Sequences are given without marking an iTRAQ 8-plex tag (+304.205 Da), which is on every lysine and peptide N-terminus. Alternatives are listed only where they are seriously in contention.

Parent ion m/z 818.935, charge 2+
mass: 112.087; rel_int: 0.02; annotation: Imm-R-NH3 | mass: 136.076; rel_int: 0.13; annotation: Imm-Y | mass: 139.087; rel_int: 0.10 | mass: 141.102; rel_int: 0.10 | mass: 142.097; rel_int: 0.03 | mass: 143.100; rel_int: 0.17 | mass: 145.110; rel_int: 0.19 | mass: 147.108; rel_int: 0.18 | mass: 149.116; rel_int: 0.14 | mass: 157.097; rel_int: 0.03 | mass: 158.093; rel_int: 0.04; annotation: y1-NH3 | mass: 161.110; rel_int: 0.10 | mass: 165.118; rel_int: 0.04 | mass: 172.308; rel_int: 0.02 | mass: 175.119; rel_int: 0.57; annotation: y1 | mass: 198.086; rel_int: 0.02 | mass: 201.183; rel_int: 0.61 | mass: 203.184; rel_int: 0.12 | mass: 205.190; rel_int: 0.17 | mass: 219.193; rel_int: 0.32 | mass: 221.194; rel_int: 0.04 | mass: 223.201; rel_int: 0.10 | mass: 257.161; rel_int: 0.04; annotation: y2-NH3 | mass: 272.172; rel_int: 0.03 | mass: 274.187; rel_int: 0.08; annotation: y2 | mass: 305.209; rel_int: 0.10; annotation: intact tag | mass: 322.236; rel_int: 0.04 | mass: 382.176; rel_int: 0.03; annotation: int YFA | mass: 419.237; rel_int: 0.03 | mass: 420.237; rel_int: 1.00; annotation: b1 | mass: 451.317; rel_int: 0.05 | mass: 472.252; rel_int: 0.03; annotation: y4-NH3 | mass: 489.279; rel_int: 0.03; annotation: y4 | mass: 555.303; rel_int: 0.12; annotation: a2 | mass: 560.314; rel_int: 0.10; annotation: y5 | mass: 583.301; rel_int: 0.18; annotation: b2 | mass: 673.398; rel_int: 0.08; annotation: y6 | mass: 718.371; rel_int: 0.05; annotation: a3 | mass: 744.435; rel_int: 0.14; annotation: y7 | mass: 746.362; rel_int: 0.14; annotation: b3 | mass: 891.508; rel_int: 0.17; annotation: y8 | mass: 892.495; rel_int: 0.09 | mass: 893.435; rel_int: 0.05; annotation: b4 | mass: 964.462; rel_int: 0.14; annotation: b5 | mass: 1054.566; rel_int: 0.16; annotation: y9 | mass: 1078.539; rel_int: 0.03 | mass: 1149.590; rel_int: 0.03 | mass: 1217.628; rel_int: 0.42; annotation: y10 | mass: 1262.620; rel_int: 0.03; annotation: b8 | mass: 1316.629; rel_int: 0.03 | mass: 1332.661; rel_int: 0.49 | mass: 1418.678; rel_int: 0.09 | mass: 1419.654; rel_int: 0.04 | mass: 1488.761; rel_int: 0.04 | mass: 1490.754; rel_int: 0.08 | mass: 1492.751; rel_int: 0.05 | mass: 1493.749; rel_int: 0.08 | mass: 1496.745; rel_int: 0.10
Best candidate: DYYFALANTVR (0.99)
Mods: only the fixed ones
Backbone bonds with an ion: 10 of 10
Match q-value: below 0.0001
Protein: Alpha-1,4 glucan phosphorylase (A0A3Q1FTD3)
Protein's organism: Acanthochromis polyacanthus
Neutral mass: 1635.855 Da

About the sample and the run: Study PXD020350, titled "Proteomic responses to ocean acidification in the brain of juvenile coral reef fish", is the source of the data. Sample species: Acanthochromis polyacanthus. Recorded for this sample: material: whole brain; time: juvenile, 5 weeks old; extract: protein, tryptic peptides, SCX fractionated; mixed channels: control and elevated CO2 (short-term, long-term, inter-generational) for sensitive and tolerant parental phenotypes. Digestion: trypsin. Instrument = Q Exactive HF.